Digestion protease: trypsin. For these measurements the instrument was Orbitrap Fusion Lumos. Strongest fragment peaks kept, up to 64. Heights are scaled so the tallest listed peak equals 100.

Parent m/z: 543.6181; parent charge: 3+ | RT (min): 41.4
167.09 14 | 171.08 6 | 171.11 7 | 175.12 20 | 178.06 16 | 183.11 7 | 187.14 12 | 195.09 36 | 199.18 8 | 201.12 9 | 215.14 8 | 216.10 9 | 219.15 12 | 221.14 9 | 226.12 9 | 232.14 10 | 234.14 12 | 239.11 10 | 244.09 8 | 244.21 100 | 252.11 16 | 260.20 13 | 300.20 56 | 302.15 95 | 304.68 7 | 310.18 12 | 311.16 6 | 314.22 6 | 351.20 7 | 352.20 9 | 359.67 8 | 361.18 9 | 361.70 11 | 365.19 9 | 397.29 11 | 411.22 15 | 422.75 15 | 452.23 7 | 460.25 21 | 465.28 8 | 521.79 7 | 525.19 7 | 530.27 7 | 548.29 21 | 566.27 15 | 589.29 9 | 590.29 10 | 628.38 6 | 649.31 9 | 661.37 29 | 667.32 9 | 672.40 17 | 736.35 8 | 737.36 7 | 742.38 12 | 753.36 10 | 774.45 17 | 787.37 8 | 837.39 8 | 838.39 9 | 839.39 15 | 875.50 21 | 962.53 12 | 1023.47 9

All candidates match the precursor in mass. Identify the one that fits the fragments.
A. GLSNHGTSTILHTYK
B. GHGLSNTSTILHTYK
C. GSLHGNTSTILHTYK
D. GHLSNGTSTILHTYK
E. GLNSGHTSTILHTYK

Best fit: B
b and y ions matched in the spectrum: 10 for A, 13 for B, 10 for C, 10 for D and 10 for E.

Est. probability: 0.99
Fragment matches: 167.09 a2 | 195.09 b2 | 252.11 b3 | 310.18 y2 | 352.20 internal-LHT | 365.19 b4 | 411.22 y3 | 452.23 b5 | 465.28 internal-TILH | 530.27 y4-H2O | 548.29 y4 | 566.27 b6 | 649.31 b7-H2O | 661.37 y5 | 667.32 b7 | 774.45 y6 | 837.39 b9-H2O | 875.50 y7 | 962.53 y8